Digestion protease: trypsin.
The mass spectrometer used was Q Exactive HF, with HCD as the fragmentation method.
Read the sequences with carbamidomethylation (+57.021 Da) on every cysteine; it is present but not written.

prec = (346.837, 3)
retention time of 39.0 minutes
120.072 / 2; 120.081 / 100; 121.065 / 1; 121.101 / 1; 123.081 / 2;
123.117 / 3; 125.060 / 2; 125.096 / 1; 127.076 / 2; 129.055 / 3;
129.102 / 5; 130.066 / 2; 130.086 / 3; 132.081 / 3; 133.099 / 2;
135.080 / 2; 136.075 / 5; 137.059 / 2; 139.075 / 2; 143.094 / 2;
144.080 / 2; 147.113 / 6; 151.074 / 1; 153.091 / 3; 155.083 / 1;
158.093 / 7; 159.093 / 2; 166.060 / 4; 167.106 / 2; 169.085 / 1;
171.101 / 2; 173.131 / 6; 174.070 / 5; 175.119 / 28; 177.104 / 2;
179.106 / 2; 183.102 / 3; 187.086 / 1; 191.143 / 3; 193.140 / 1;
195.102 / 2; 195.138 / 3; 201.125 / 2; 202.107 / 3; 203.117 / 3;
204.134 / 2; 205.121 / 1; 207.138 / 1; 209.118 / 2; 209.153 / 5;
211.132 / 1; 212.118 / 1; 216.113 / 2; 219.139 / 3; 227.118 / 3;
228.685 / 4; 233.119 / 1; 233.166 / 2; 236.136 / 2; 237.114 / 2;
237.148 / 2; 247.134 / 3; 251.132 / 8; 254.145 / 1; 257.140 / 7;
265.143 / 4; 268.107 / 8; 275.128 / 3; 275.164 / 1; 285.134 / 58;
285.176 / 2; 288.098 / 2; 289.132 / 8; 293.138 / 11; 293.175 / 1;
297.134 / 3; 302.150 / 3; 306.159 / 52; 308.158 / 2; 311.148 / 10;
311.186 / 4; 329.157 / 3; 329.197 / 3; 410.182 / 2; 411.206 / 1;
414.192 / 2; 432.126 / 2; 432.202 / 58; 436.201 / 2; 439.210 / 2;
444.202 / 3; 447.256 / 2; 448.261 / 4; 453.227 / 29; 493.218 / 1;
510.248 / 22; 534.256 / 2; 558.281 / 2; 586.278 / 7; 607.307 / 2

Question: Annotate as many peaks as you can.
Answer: 120.081 is imm(F) | 155.083 is int PG | 158.093 is y(1)-NH3+ | 175.119 is y(1)+ | 227.118 is y(3)++ | 257.140 is a(2)+ | 285.134 is b(2)+ | 289.132 is y(2)-NH3+ | 302.150 is int FPG | 306.159 is y(2)+ | 414.192 is b(3)-H2O+ | 432.202 is b(3)+ | 436.201 is y(3)-NH3+ | 439.210 is int HFPG | 453.227 is y(3)+ | 493.218 is y(4)-NH3+ | 510.248 is y(4)+ | 558.281 is a(5)+ | 586.278 is b(5)+ | 607.307 is y(5)+

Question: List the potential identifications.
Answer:
- FHFPGFMR: near certain

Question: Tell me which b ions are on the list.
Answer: b2, b3 and b5.

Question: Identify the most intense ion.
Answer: m/z 120.081: imm(F), the immonium ion of phenylalanine.